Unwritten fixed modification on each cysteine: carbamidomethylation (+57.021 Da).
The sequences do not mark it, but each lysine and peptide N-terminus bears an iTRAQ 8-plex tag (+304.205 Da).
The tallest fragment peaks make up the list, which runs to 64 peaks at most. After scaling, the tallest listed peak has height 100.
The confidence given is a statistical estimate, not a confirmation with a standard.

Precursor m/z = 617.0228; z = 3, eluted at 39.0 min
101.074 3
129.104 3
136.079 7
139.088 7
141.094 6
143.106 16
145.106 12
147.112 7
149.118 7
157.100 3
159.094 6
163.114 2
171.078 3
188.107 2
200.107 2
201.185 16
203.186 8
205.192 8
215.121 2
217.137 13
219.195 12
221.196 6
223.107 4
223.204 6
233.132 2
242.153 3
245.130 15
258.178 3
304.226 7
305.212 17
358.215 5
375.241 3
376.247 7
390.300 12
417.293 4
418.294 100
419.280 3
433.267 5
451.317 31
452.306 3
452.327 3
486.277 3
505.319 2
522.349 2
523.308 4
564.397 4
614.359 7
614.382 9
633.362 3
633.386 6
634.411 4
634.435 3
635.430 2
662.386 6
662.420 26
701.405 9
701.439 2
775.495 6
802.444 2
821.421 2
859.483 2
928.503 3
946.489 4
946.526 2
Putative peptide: IPFLQSGTSYK
Probability correct: 99%
Modifications: only the fixed ones | Elemental formula: C72[13C]14H137N19[15N]2O23 | Monoisotopic mass: 1848.0607 Da | Error: -7.6 ppm | Share of listed intensity explained: 48% | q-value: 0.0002 | From protein: Trifunctional enzyme subunit beta, mitochondrial (HADHB, A0ABI7XL76) | Organism: Felis catus | Measured neutral mass: 1848.047 Da | Residues whose order the peaks leave open: P2-F3, G7-T8
Peak assignments:
451.317  y1
614.382  y2
701.405  y3
859.483  y5
946.526  y6
418.294  b1
662.420  b3
775.495  b4
928.503  y6-H2O
390.300  a1
634.411  a3
245.130  internal PF
358.215  internal PFL
305.212  cleaved tag

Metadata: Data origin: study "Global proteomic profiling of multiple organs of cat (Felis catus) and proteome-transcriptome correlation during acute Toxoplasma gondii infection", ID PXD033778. This sample is of Felis catus origin. Experimental condition: time: 7 days post-infection. The digestion used trypsin. Analysis was carried out on TripleTOF 5600.